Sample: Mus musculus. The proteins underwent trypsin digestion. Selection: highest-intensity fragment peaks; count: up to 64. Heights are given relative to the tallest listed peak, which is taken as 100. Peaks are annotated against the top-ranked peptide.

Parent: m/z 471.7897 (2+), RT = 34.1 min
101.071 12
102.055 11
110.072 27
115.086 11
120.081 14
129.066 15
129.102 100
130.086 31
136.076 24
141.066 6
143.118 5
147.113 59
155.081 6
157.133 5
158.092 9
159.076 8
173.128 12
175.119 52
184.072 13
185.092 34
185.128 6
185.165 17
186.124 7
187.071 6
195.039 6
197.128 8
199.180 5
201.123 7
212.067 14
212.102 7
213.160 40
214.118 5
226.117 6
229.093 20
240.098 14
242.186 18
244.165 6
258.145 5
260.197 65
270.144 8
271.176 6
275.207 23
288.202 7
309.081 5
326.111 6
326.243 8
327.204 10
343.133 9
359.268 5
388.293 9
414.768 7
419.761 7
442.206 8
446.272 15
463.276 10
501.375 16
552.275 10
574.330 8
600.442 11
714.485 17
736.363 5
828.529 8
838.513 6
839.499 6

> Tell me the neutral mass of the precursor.
It is 941.565 Da, since (m/z − 1.00728) × 2 gives that value.

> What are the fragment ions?
129.102 → y1-H2O
130.086 → y1-NH3
147.113 → y1
212.067 → b2-NH3
229.093 → b2
275.207 → y2
326.111 → b3-NH3
326.243 → internal VLI
327.204 → internal NVL
343.133 → b3
388.293 → y3
414.768 → y7²⁺
442.206 → b4
463.276 → precursor-NH3²⁺
501.375 → y4
600.442 → y5
714.485 → y6
828.529 → y7

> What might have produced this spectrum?
- NNNVLIKK	high, 99%